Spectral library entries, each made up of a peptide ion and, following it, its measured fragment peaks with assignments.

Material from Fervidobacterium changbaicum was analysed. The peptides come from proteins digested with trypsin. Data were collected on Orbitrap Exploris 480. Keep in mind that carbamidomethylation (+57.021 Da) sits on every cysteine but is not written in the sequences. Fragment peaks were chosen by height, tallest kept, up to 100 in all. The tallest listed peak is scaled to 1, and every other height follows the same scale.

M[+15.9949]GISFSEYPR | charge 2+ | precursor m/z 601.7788
120.081:0.438 imm(F)
126.270:0.021
128.661:0.023
129.102:0.199
130.086:0.055
133.043:0.046
136.076:0.126 imm(Y)
141.066:0.068 b2-CH4SO
143.118:0.026
147.076:0.026
147.113:0.080
153.364:0.028
155.081:0.033
155.281:0.024
157.135:0.024
159.077:0.041
159.091:0.288
173.091:0.028
175.087:0.073
175.118:0.123 y1
177.069:0.096 a2
183.149:0.032
187.088:0.028
187.108:0.028
197.128:0.024
201.086:0.031
201.123:0.036 internal-IS
205.064:0.297 b2
207.113:0.059 internal-SF-CO
226.120:0.115
226.153:0.127
226.540:0.279
226.572:0.114
229.155:0.037
233.165:0.354
235.109:0.034 internal-SF
236.139:0.032
244.131:0.064
254.151:0.107 b3-CH4SO
255.145:0.133 y2-NH3
261.127:0.041
261.161:0.100
272.171:0.107 y2
276.099:0.041
290.153:0.109 a3
306.160:0.053
318.148:0.334 b3
330.131:0.032
334.158:0.023
384.151:0.032
435.235:0.106 y3
456.181:0.030
464.694:0.108
473.230:0.050
530.258:0.206
531.272:0.061
560.775:0.043
564.278:0.066 y4
569.786:0.046
573.390:0.028
645.279:0.027
651.309:0.251 y5
698.361:0.044
702.305:0.099
741.326:0.025
756.388:0.030
759.326:0.439
774.382:0.044
794.892:0.028
798.373:0.187 y6
867.400:0.054 y7-H2O
885.409:1.000 y7
928.383:0.061
945.403:0.395
960.516:0.061
998.489:0.141 y8
1055.518:0.142 y9
1056.509:0.062
1065.501:0.087
1092.475:0.077
1103.533:0.032
Certainty: 99%

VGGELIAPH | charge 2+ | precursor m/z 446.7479
120.081:0.035
129.102:0.040 a2
136.075:0.024
143.118:0.012
149.023:0.016
149.044:0.025
156.076:0.085 y1
157.096:0.057 b2
158.093:0.020
167.055:0.015
175.119:0.140
187.071:0.029
189.087:0.013
199.180:0.510
200.138:0.012
214.118:0.021 b3
217.082:0.042
223.063:0.010
226.560:0.054
227.175:0.078
235.119:0.054 y2-H2O
244.093:0.029
249.123:0.011
253.129:0.187 y2
269.124:0.023
277.118:0.022
287.136:0.028
300.155:0.010
304.162:0.013
315.167:0.011 a4
324.165:0.050 y3
341.018:0.016
342.019:0.033
343.015:0.018
343.161:0.017 b4
357.177:0.017
359.027:0.034
360.028:0.081
361.026:0.052
364.150:0.015
416.195:0.011
434.204:0.052
437.250:0.027 y4
451.229:0.096
550.334:0.015 y5
580.273:0.050
649.295:0.013
650.281:0.022
667.303:1.000
677.285:0.018
736.398:0.014 y7
762.380:0.021
780.386:0.232
793.419:0.030 y8
Certainty: 99%

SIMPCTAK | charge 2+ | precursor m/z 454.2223
120.081:0.030
128.107:0.030
129.102:0.192 y1-H2O
130.086:0.036 y1-NH3
133.043:0.027 imm(C(cam))
133.060:0.037
136.076:0.096
143.118:0.111
147.113:0.056 y1
156.077:0.012
158.092:0.010
169.133:0.012
171.113:0.023
173.128:1.000 a2
175.119:0.039
183.112:0.011 b2-H2O
201.124:0.282 b2
209.103:0.016
210.025:0.015
217.136:0.014
218.149:0.020 y2
226.119:0.016
226.533:0.015
226.564:0.039
229.099:0.013 internal-MP
230.095:0.022 internal-PC-CO
240.135:0.013
244.130:0.016
251.103:0.051
258.091:0.057 internal-PC
262.151:0.016
268.129:0.026
271.176:0.013
287.142:0.010
288.643:0.053 y5(2+)
315.111:0.012
319.197:0.086 y3
341.129:0.017 internal-PCT-H2O
354.165:0.015 y6(2+)
359.138:0.051 internal-PCT
385.255:0.026
386.151:0.011
389.130:0.023 internal-MPC
399.170:0.013
400.218:0.021
412.162:0.026
417.626:0.011
430.177:0.046 internal-PCTA
444.292:0.011
448.187:0.016
468.248:0.010
479.228:0.076 y4
480.758:0.023
490.180:0.022 internal-MPCT
513.307:0.020
538.275:0.017
541.349:0.015
543.202:0.012
558.268:0.021 y5-H2O
561.216:0.024
575.321:0.026
576.280:0.441 y5
578.281:0.024
579.225:0.013
594.815:0.011
627.356:0.021
648.380:0.022
686.336:0.011
689.305:0.028 y6-H2O
703.370:0.048
706.344:0.015
707.321:0.291 y6
777.425:0.020
780.414:0.020
832.413:0.052
Certainty: 99%

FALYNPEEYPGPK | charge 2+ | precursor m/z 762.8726
120.081:0.341 imm(F)
129.102:0.092 y1-H2O
130.050:0.368
133.043:0.066
136.075:0.279 imm(Y)
147.076:1.000
155.082:0.038
159.092:0.038
169.134:0.155
175.119:0.060
183.113:0.031
183.149:0.073
191.118:0.193 a2
197.128:0.108
201.124:0.061
209.092:0.036
217.097:0.034
219.113:0.592 b2
226.119:0.083
226.156:0.032 y2-H2O
226.552:0.439
227.101:0.042
229.119:0.081
229.155:0.272
243.144:0.095
244.165:0.063 y2
246.145:0.448
249.160:0.102
271.107:0.063
272.070:0.090
274.816:0.026
277.152:0.029
278.113:0.064
284.124:0.051
286.141:0.093
287.176:0.066
301.187:0.050 y3
316.129:0.046
326.171:0.351
332.197:0.158 b3
356.145:0.052 internal-PEE
357.174:0.047
375.188:0.042
383.190:0.032
385.208:0.029
391.197:0.038 internal-LYN
397.250:0.045
398.239:0.544 y4
412.193:0.025
425.238:0.161
429.218:0.133
451.199:0.029
458.724:0.100 y8(2+)
478.742:0.033
498.720:0.042
510.265:0.026
512.236:0.071
528.282:0.060
531.269:0.050
558.260:0.052
559.251:0.026
561.298:0.123 y5
571.306:0.240
611.301:0.094
641.342:0.026
653.352:0.025
654.336:0.032
657.338:0.044
666.359:0.046
671.354:0.134
684.363:0.039
690.342:0.081 y6
693.509:0.026
714.357:0.034
742.415:0.080
753.392:0.034
754.381:0.035
770.422:0.310
820.382:0.029
827.439:0.062
854.443:0.030
857.426:0.029
916.438:0.636 y8
938.488:0.038
939.456:0.049
956.481:0.338
1013.464:0.039 y9-NH3
1014.437:0.035
1014.959:0.032
1030.483:0.244 y9
1031.473:0.129
1107.429:0.034
1134.592:0.026
1135.400:0.039
1152.598:0.084
1155.558:0.039
1193.549:0.155 y10
1281.656:0.168
1306.631:0.042 y11
1380.709:0.036
Certainty: 99%

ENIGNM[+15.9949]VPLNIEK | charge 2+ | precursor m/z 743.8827
129.102:0.099 y1-H2O
130.086:0.060 y1-NH3
133.043:0.057
136.076:0.098
140.749:0.031
145.305:0.028
147.076:0.041
147.113:0.110 y1
149.187:0.031
172.072:0.045 internal-GN
175.119:0.055
178.055:0.039
181.061:0.066
183.149:0.081 internal-PL-CO
185.126:0.041
198.086:0.043
199.071:0.076
200.140:0.087 internal-NI-CO
211.145:0.051 internal-PL
216.098:0.084 a2
223.844:0.039
226.083:0.284 b2-H2O
226.553:0.530
228.134:0.085 internal-NI
229.153:0.191
244.093:0.615 b2
258.091:0.041
258.146:0.087 y2-H2O
262.086:0.050 internal-NM[+15.9949]
276.100:0.055
276.156:0.126 y2
285.156:0.111 internal-NIG
294.146:0.058
311.171:0.106
319.107:0.089 internal-GNM[+15.9949]
325.188:0.123 internal-PLN
339.166:0.087 b3-H2O
361.152:0.048 internal-NM[+15.9949]V
389.240:0.074 y3
396.190:0.054 b4-H2O
402.162:0.078
410.274:0.049
432.192:0.035 internal-IGNM[+15.9949]
438.268:0.087
470.221:0.041
481.282:0.048
486.245:0.042
487.256:0.072
498.302:0.041
503.282:0.151 y4
509.270:0.046
515.247:0.120
526.297:0.088
531.271:0.073
567.314:0.095 internal-PLNIE
622.350:0.066 y11(2+)
640.237:0.051
657.266:0.152 b6-H2O
658.258:0.083 b6-NH3
696.385:0.057 y6-NH3
703.353:0.036
713.420:1.000 y6
725.368:0.041
812.495:0.183 y7
813.488:0.074
822.687:0.033
959.529:0.073 y8
1009.570:0.039 y9-CH4SO
1049.548:0.035
1064.238:0.034
1066.589:0.161 y10-CH4SO
1073.563:0.058 y9
1113.568:0.054 y10-NH3
1130.580:0.270 y10
1142.533:0.041
1243.662:0.047 y11
Certainty: 99%